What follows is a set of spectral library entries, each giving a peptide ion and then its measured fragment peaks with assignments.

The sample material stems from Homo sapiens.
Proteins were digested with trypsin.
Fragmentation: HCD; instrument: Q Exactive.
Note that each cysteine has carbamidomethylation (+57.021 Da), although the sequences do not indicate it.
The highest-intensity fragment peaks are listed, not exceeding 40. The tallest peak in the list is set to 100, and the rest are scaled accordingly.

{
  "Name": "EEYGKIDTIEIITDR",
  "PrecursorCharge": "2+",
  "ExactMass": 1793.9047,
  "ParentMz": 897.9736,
  "peakList": {"129.104": 64, "136.077": [38, "immonium Y"], "147.114": 12, "175.121": [41, "y1"], "186.125": [31, "int GK"], "231.102": [10, "a2"], "259.096": [31, "b2"], "316.155": 20, "349.191": [26, "int YGK"], "357.254": 61, "391.200": [15, "y3"], "429.241": 30, "470.335": 15, "504.285": [18, "y4"], "542.327": 10, "617.371": [18, "y5"], "658.880": [12, "y11 2+"], "687.386": [13, "y12 2+"], "687.890": [13, "y12 2+ 13C"], "702.350": [20, "b6-H2O"], "705.878": 23, "720.358": [26, "b6"], "746.405": [27, "y6"], "768.937": [24, "y13 2+"], "859.502": [19, "y7"], "880.449": 17, "881.438": 11, "888.959": [58, "prec-H2O 2+"], "889.949": 29, "901.455": 12, "960.552": [37, "y8"], "961.538": 16, "1075.576": [100, "y9"], "1077.561": 15, "1188.668": [99, "y10"], "1189.644": 58, "1190.631": 17, "1316.743": [12, "y11"], "1373.802": [22, "y12"], "1374.735": 15}
}
How sure: 99%

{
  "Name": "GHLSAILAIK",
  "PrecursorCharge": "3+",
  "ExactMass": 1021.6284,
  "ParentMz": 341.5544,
  "peakList": {"72.082": 3, "73.048": 4, "84.082": [8, "immonium K-NH3"], "86.097": [100, "immonium L/I"], "91.059": 3, "101.073": 2, "110.073": [2, "immonium H"], "120.083": 3, "129.104": [11, "y1-H2O"], "130.087": [7, "y1-NH3"], "131.120": 2, "143.120": 2, "147.115": [19, "y1"], "157.135": [9, "int AI-CO"], "185.131": [7, "int AI"], "185.168": 2, "195.089": [10, "b2"], "199.183": [2, "int IL-CO"], "201.127": [2, "int LS"], "222.664": [3, "y4 2+"], "225.127": 2, "227.180": [2, "int IL"], "229.124": 2, "242.151": 10, "260.200": [11, "y2"], "308.174": [7, "b3"], "323.248": 3, "331.238": [14, "y3"], "335.154": 2, "359.032": 30, "377.196": [3, "b4-H2O"], "395.211": [3, "b4"], "420.240": 2, "431.219": 2, "438.251": [4, "a5"], "444.324": [15, "y4"], "448.235": [15, "b5-H2O"], "466.247": [14, "b5"], "551.344": 2, "579.331": [6, "b6"]}
}
How sure: 99%